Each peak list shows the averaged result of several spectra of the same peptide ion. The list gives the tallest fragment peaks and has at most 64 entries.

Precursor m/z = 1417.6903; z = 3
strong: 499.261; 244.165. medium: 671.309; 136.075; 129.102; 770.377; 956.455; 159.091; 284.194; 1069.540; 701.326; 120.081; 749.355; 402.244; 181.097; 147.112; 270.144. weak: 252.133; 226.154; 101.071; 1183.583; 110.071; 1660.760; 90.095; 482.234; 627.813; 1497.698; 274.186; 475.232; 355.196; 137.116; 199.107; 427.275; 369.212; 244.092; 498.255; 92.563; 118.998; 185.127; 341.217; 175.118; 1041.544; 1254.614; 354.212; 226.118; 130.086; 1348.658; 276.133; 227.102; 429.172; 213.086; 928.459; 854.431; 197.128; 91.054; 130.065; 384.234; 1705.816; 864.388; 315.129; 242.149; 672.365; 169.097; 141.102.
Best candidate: RLGGN(+0.98)GDVWLNANEYPTAVEFQLTQQTLNRYPECQPK
Match probability: 0.90
Other candidates: none
Modifications: deamidation on N5; Molecular formula: C187H284N52O60S; Calculated mass: 4250.0491 Da; Protein: Histidinol-phosphate aminotransferase (hisC, P06986); Residues: 25-61
Peak annotations:
499.261: b5+
244.165: y2+
671.309: b7+
136.075: Imm-Y
129.102: y1-H2O+
770.377: b8+
956.455: b9+
159.091: Imm-W
1069.540: b10+
701.326: y6+
120.081: Imm-F
749.355: b14++
181.097: int PT-H2O
147.112: y1+
270.144: int PTA
252.133: int PTA-H2O
226.154: y2-H2O+
101.071: Imm-Q
1183.583: b11+
1660.760: b15+
482.234: b5-NH3+
627.813: b12++
1497.698: b14+
475.232: y4+
355.196: y3-NH3+
199.107: int PT
369.212: int PTAV
244.092: int NE
498.255: int PTAVE
1041.544: a10+
1254.614: b12+
354.212: y3-H2O+
226.118: int QP
130.086: y1-NH3+
1348.658: y11+
276.133: int FQ
227.102: int PE
429.172: int NANE
928.459: a9+
384.234: b4+
1705.816: y14+
864.388: y7+
315.129: int ANE
242.149: int QL

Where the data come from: The sample was taken from Escherichia coli. Method used for fragmentation: HCD.